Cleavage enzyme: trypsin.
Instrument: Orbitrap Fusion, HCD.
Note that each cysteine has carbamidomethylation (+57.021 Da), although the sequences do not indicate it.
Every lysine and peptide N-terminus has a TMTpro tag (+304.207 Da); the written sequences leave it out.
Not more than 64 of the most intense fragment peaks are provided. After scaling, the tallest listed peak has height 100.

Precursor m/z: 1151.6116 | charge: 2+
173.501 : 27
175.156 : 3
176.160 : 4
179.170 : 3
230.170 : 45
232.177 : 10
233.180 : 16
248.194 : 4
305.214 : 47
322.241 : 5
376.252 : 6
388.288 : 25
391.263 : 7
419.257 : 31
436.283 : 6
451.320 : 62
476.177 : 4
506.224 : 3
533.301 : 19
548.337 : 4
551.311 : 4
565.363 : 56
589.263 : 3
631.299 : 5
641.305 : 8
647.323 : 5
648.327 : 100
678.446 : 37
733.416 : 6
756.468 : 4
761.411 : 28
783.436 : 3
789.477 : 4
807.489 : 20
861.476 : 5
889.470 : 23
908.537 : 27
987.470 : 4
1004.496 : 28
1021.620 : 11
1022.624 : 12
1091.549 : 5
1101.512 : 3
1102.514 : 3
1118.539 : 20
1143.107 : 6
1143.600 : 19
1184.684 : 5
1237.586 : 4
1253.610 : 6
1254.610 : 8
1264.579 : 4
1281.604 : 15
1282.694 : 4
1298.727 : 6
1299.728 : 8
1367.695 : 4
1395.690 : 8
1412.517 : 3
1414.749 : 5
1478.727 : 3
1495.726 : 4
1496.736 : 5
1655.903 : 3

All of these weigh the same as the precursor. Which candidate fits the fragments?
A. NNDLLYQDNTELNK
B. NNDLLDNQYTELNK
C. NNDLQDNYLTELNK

C, that is, NNDLQDNYLTELNK. Match counts for b and y ions: 10 for A, 10 for B and 17 for C.

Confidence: confident, 99%
Ions assigned: 305.214 cleaved tag, 391.263 a_1, 419.257 b_1, 451.320 y_1, 506.224 internal DNYL, 533.301 b_2, 548.337 y_2-NH3, 565.363 y_2, 631.299 b_3-NH3, 648.327 b_3, 678.446 y_3, 733.416 a_4, 761.411 b_4, 789.477 y_4-H2O, 807.489 y_4, 861.476 a_5, 889.470 b_5, 908.537 y_5, 987.470 b_6-NH3, 1004.496 b_6, 1021.620 y_6, 1022.624 y_6 iso1, 1101.512 b_7-NH3, 1102.514 b_7-NH3 iso1, 1118.539 b_7, 1143.107 p-NH3 2+, 1184.684 y_7, 1253.610 a_8, 1254.610 a_8 iso1, 1264.579 b_8-NH3, 1281.604 b_8, 1298.727 y_8, 1299.728 y_8 iso1, 1495.726 b_10, 1496.736 b_10 iso1